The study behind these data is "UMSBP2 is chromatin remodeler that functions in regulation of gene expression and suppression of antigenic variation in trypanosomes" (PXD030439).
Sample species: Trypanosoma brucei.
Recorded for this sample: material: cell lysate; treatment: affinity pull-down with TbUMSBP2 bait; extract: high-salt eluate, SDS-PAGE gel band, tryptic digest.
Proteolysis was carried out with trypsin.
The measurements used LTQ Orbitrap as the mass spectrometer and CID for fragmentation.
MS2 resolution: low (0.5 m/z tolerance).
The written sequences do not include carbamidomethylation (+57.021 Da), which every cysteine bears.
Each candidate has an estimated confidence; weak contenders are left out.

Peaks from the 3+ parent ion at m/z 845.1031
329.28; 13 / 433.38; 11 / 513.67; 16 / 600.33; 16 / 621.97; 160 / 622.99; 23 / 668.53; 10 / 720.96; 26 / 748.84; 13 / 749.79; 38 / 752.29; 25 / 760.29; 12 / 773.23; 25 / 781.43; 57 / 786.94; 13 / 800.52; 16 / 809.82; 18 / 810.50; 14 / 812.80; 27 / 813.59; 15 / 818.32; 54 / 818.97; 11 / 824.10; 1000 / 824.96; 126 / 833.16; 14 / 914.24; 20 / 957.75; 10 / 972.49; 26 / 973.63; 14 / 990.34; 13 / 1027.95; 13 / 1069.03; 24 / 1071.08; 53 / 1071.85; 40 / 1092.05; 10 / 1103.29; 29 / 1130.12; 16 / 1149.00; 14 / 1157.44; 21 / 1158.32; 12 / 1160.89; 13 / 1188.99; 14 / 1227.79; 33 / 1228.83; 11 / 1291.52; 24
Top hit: RGDYIPGLRVDGM[Oxidation]DVLAVQEGTR (90%)
Modifications: oxidation on M13; Elemental formula: C107H177N33O36S; Monoisotopic mass: 2532.2755 Da; Cleavages seen: 3 of 22; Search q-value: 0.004; Taxon: Trypanosoma brucei; Precursor neutral mass: 2532.287 Da; Stretches of unproven order: R1-D3, Y4-D11, G12-D14, V15-R23
Annotated peaks: [(1291.52, "y12"), (1103.29, "y20^2+"), (621.97, "b11^2+"), (781.43, "b14^2+")]